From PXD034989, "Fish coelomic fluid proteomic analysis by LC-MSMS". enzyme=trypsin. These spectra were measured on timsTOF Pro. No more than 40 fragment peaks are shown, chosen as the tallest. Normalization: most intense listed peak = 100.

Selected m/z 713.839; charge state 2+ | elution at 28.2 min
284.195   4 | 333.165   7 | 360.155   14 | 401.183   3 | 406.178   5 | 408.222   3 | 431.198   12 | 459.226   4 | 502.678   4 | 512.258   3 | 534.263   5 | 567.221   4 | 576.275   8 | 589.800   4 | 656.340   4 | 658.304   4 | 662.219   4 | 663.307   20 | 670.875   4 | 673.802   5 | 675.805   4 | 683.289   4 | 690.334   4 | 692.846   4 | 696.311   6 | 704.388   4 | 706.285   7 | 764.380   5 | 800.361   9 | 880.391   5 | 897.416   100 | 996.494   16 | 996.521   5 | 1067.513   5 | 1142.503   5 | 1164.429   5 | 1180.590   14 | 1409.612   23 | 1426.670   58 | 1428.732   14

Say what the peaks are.
576.28: y5
663.31: y6
800.36: y7
897.42: y8
996.49: y9
1067.51: y10
534.26: y10++
1180.59: y11
360.16: b3
431.20: b4
764.38: b7
401.18: y3-NH3
880.39: y8-NH3
512.26: b5-H2O
1426.67: parent
284.20: internal IAV

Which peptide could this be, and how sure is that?
MDIAVPHSTGNER
Match probability: 0.99

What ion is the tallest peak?
The peak at m/z 897.416 is the ion y8, which here means the last 8 residues (PHSTGNER), charge 1+.

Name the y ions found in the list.
y5, y6, y7, y8, y9, y10 and y11.